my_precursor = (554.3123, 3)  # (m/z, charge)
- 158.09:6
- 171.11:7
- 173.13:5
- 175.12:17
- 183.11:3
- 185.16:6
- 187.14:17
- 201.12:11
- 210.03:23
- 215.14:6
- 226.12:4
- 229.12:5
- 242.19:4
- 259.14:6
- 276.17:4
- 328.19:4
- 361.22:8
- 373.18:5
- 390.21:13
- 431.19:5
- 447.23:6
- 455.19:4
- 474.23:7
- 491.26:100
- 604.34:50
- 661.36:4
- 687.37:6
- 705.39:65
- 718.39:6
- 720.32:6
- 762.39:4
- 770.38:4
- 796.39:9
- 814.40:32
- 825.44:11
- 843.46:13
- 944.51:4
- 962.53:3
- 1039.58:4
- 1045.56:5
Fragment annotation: [(158.09, "y1-NH3"), (173.13, "internal SL-CO"), (175.12, "y1"), (183.11, "internal SL-H2O"), (187.14, "internal LT-CO"), (201.12, "internal SL"), (215.14, "internal LT"), (229.12, "internal LD"), (242.19, "b2"), (259.14, "y2-NH3"), (276.17, "y2"), (373.18, "y3-NH3"), (390.21, "y3"), (474.23, "y4-NH3"), (491.26, "y4"), (604.34, "y5"), (687.37, "y6-H2O"), (705.39, "y6"), (825.44, "b8-H2O"), (843.46, "b8"), (944.51, "y9-H2O"), (962.53, "y9"), (1039.58, "b10-H2O"), (1045.56, "y10-H2O")]
Plausible peptides:
1) LKLDQTGSLTITNTR (near certain)
Mods: none | Precursor error: -0.3 ppm

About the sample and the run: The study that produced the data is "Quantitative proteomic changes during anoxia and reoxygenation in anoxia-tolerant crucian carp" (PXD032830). The sample: organism: Carassius carassius. Enzyme used for proteolysis: trypsin. Measurements were performed with Q Exactive as the instrument.